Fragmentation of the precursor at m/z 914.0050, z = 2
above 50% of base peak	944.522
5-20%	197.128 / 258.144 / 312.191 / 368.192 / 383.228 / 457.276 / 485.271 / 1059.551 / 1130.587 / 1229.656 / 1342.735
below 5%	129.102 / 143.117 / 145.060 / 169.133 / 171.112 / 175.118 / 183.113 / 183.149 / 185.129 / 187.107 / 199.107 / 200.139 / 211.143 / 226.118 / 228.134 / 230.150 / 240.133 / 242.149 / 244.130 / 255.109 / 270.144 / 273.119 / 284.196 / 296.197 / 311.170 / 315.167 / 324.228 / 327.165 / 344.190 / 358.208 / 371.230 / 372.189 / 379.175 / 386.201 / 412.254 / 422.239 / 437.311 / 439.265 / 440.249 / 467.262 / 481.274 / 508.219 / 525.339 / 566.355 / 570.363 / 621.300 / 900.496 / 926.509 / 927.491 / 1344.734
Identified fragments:
175.118 y1+
379.175 y3+
508.219 y4+
621.300 y5+
944.522 y8+
1059.551 y9+
1130.587 y10+
1229.656 y11+
1342.735 y12+
228.134 b3+
315.167 b4+
372.189 b5+
485.271 b6+
926.509 y8-H2O+
927.491 y8-NH3+
467.262 b6-H2O+
200.139 a3+
344.190 a5+
457.276 a6+
143.117 internal GI-CO
145.060 internal SG
171.112 internal GI
183.149 internal PL-CO
187.107 internal VS
211.143 internal PL
226.118 internal GVS-H2O
240.133 internal SGI-H2O
244.130 internal GVS
258.144 internal SGI
284.196 internal GII
324.228 internal PLI
371.230 internal SGII
437.311 internal PLII
566.355 internal PLIIE
Ranking:
1. AGVSGIIVADPLIIETCR: 0.99
Modifications: none; Backbone bonds with an ion: 12 of 17; Organism: Priestia megaterium; Observed mass: 1825.995 Da; Order not shown by the fragments: A1-V3, P11-I13, T16-C17

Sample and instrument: The sample was prepared from Priestia megaterium NBRC 15308 = ATCC 14581. Enzymatic digestion was performed using trypsin. Run on Q Exactive.